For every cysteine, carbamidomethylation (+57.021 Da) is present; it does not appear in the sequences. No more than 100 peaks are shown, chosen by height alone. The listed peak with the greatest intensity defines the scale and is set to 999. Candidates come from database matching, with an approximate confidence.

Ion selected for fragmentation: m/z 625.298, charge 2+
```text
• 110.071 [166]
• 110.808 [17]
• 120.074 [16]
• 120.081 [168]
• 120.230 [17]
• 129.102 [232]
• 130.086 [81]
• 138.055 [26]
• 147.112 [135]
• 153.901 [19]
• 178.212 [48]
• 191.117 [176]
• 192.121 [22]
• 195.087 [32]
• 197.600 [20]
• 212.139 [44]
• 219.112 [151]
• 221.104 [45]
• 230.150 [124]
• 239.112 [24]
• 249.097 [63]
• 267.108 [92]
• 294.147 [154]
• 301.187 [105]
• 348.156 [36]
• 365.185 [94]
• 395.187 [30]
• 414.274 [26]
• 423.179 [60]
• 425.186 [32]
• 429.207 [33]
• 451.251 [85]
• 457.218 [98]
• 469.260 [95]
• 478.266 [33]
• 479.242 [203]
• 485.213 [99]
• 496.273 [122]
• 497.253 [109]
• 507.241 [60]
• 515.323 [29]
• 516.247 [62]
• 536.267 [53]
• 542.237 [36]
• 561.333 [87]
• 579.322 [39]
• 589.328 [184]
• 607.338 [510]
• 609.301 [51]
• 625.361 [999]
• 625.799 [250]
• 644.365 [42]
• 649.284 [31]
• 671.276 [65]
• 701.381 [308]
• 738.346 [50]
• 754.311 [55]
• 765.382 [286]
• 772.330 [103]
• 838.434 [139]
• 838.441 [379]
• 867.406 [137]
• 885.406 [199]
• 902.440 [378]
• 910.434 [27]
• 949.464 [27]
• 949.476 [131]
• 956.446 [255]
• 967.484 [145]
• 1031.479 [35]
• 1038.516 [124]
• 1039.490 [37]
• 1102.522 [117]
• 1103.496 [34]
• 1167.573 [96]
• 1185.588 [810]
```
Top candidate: FAEHGETLAM[Oxidation]K [0.99]
Mods: oxidation on M10 | Elemental formula: C54H84N14O18S | Backbone bonds with an ion: 10 of 10
Matched peaks: imm. H = 110.071, imm. F = 120.081, y1-H2O+ = 129.102, y1-NH3+ = 130.086, y1+ = 147.112, a2+ = 191.117, a2+ iso1 = 192.121, b2+ = 219.112, y2-CH4SO+ = 230.150, y2+ = 294.147, y3-CH4SO+ = 301.187, b3+ = 348.156, y3+ = 365.185, y4-CH4SO+ = 414.274, a4+ = 457.218, y4+ = 478.266, b4+ = 485.213, y9-H2O++ = 507.241, y9++ = 516.247, b5+ = 542.237, y5+ = 579.322, y6-CH4SO+ = 644.365, b6+ = 671.276, y7-CH4SO+ = 701.381, b7-H2O+ = 754.311, y7+ = 765.382, b7+ = 772.330, y8-CH4SO+ = 838.441, b8-H2O+ = 867.406, b8+ = 885.406, y8+ = 902.440, b9+ = 956.446, y9-CH4SO+ = 967.484, y9+ = 1031.479, y10-CH4SO+ = 1038.516, b10-CH4SO+ = 1039.490, y10+ = 1102.522, b10+ = 1103.496

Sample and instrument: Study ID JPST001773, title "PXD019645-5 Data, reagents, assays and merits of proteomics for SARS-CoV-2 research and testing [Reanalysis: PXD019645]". Digest: trypsin. Instrument for these spectra: Orbitrap Fusion Lumos.